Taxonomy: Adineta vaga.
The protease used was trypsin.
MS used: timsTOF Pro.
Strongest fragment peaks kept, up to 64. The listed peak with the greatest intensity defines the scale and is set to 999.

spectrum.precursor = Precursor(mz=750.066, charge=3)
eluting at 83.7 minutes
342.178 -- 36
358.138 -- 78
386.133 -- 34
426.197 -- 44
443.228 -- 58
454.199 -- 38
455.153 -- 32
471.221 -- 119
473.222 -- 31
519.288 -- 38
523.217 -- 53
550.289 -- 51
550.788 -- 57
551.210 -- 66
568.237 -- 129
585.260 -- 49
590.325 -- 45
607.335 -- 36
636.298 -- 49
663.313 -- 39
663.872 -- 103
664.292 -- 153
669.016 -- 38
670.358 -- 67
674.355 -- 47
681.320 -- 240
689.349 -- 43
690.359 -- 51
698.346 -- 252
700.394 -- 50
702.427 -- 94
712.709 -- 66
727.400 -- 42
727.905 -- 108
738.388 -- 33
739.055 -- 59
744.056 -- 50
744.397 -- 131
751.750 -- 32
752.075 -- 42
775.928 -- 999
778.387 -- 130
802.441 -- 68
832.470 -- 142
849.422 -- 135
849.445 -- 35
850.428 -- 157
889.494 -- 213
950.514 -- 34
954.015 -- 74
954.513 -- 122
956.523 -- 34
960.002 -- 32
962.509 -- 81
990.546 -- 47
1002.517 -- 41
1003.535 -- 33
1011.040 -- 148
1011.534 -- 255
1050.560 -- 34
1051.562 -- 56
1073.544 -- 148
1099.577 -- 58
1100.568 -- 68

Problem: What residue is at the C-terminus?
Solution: Arginine [R].

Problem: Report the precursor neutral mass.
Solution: 2247.176 Da, calculated as (m/z − 1.00728) × 3.

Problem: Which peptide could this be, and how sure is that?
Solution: LNNENLPGALIHLAGMAATATR - 0.99

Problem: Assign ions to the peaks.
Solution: 342.178 b3, 358.138 int. NNE, 443.228 a4, 454.199 b4-NH3, 471.221 b4, 519.288 y5, 550.289 y11(2+), 550.788 y11(2+) 13C, 568.237 b5-NH3, 585.260 b5, 590.325 y6, 674.355 y20(3+), 681.320 b6-NH3, 698.346 b6, 700.394 b13(2+), 727.400 y15(2+), 744.056 p-H2O(3+), 744.397 p-NH3(3+), 775.928 y16(2+), 778.387 y8, 832.470 y17(2+), 849.422 y9, 889.494 y18(2+), 954.015 y19(2+), 954.513 y19(2+) 13C, 962.509 y10, 1002.517 y20-NH3(2+), 1011.040 y20(2+), 1011.534 y20(2+) 13C, 1099.577 y11